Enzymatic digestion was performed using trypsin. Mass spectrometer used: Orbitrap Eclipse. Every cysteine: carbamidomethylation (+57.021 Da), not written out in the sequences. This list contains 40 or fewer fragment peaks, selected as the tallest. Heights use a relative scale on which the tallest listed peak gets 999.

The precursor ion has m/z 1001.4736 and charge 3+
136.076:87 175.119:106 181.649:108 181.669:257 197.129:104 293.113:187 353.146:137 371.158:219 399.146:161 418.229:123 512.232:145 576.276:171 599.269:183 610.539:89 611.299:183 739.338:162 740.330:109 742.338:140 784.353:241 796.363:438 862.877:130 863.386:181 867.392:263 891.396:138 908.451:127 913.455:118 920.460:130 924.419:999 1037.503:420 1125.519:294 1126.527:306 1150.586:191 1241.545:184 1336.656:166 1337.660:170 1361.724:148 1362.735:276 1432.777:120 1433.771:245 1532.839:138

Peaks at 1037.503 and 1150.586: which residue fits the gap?
Gap: 113.083 | Match: leucine or isoleucine (L/I) | Residue mass: 113.084

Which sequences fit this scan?
1) NHM(ox)IVMPDADLDQAVDALIGAGYGSAGER: 99%

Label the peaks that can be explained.
y10 924.42
y8 796.36
y11 1037.50
y9 867.39
b14²⁺ 784.35
y12 1150.59
b5 611.30
y6 576.28
y14 13C 1337.66
y14 1336.66
y7 739.34
b3 399.15
b4 512.23
b6 742.34
b16²⁺ 891.40
y1 175.12
imm. Y 136.08

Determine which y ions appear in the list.
y1, y6, y7, y8, y9, y10, y11, y12 and y14.

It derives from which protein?
methylmalonate-semialdehyde dehydrogenase (CoA acylating) (mmsA, O53816), residues 253 to 281.

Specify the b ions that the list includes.
b3, b4, b5, b6, b14 and b16.